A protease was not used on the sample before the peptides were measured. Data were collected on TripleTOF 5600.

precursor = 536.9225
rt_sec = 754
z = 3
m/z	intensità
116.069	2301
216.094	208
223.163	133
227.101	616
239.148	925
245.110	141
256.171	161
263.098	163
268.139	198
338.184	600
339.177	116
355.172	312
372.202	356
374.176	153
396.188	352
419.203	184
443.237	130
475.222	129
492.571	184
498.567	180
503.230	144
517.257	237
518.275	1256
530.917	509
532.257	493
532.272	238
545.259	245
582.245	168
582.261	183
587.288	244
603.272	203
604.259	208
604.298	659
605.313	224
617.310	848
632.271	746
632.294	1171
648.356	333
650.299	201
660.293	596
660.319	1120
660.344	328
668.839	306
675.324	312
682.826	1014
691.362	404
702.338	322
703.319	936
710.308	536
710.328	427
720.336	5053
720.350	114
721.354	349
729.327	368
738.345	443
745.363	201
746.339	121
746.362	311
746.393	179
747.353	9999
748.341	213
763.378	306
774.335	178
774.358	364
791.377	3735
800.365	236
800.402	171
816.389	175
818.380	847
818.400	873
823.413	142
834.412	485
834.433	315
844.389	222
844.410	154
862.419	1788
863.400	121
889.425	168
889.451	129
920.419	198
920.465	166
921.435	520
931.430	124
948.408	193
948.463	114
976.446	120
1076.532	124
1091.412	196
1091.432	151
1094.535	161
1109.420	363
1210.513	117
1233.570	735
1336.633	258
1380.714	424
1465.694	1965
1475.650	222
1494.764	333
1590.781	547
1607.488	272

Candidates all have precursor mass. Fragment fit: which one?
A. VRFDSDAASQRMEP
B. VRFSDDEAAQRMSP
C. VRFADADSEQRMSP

Which one? A, VRFDSDAASQRMEP.

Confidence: confident, 99%
What each peak is:
y1+	116.069
y2-H2O+	227.101
b2-NH3+	239.148
y2+	245.110
b2+	256.171
int(SQR)	372.202
y6++	374.176
b7++	396.188
int(RFD)	419.203
int(ASQR)	443.237
b9++	475.222
b4+	518.275
parent-H2O+++	530.917
y4+	532.257
int(QRME)	545.259
b5-H2O+	587.288
b5+	605.313
b11++	617.310
y5+	660.319
b12++	682.826
b6-H2O+	702.338
b6-NH3+	703.319
b6+	720.336
y6-H2O+	729.327
b13-H2O++	738.345
y13-H2O++	746.339
y6+	747.353
a7+	763.378
b7-NH3+	774.335
b7+	791.377
y7-H2O+	800.365
y7+	818.380
a8+	834.412
b8-H2O+	844.389
b8+	862.419
y8+	889.425
b9-H2O+	931.430
b11+	1233.570
b13-H2O+	1475.650